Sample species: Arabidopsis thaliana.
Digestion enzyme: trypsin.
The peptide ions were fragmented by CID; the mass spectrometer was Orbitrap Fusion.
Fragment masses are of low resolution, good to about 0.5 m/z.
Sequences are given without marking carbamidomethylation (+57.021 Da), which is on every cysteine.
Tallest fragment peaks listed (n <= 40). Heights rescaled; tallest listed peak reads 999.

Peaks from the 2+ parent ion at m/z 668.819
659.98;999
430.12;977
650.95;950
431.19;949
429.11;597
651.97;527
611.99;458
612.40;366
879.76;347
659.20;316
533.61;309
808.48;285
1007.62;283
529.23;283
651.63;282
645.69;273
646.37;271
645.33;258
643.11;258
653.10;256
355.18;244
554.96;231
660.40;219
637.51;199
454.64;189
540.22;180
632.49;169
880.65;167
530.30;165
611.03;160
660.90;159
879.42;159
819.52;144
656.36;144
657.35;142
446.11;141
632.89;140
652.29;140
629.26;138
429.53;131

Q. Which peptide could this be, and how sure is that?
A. NSQQAYDNLQR
Reliability: confident

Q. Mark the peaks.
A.
b5	529.23
y10^2+	611.99
y5	645.33
p-H2O^2+	659.98
y6	808.48
y7	879.76
y7 M+1	880.65
y8	1007.62

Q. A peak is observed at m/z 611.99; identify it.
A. The signal at m/z 611.99 corresponds to y10^2+, namely the last 10 residues (SQQAYDNLQR), charge 2+.